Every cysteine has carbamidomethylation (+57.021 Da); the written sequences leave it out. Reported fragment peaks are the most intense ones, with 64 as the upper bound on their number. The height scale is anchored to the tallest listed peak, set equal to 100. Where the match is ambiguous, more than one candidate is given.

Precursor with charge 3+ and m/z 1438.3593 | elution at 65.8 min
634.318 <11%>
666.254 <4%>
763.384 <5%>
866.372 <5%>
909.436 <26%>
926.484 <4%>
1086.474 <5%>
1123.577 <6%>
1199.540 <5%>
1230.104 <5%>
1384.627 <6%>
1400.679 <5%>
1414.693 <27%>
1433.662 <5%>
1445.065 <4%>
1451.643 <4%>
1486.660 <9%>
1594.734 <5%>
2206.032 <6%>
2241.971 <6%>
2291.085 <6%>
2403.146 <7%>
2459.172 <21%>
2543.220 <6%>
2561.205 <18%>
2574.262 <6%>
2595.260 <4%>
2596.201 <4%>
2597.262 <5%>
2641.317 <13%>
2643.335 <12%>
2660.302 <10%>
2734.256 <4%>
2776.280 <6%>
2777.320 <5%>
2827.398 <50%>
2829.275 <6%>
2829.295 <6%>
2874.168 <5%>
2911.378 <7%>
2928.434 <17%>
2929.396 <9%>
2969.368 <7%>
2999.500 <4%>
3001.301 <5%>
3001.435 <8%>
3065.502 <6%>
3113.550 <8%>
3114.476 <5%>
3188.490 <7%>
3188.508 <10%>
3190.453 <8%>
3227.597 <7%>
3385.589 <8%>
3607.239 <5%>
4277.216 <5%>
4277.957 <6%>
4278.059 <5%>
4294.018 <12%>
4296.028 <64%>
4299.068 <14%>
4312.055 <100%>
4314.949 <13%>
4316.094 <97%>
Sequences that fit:
1. MDFSNASLGYLNATPAVTGPVDLNFTNTNYTIFQGTNNTK selected as M+1: 0.55
2. MDFSNASLGYLN(+0.98)ATPAVTGPVDLNFTNTNYTIFQGTNNTK: 0.10
3. MDFSNASLGYLNATPAVTGPVDLN(+0.98)FTNTNYTIFQGTNNTK: 0.10
4. MDFSNASLGYLNATPAVTGPVDLNFTN(+0.98)TNYTIFQGTNNTK: 0.10
Peak labels (best match): 634.318 = y6; 909.436 = y8; 1123.577 = y10; 1400.679 = y12; 2206.032 = y19; 2459.172 = y22; 1230.104 = y22++; 2827.398 = y26; 2928.434 = y27; 2999.500 = y28; 3113.550 = y29; 666.254 = b6; 866.372 = b8; 1086.474 = b10; 1199.540 = b11; 1384.627 = b13; 2596.201 = b25; 2543.220 = y23-NH3; 2641.317 = y24-H2O; 2911.378 = y27-NH3; 3385.589 = b32-H2O; 4312.055 = p

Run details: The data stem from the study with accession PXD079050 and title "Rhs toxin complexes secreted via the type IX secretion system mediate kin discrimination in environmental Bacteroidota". Biological source: Chryseobacterium nematophagum. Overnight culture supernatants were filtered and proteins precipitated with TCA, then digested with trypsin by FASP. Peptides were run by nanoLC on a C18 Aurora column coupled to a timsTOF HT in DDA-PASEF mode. Experimental condition: material: culture supernatant (secreted proteins); genotype: wild type; time: overnight culture; extract: TCA precipitation. Digested with trypsin. These spectra were measured on timsTOF HT.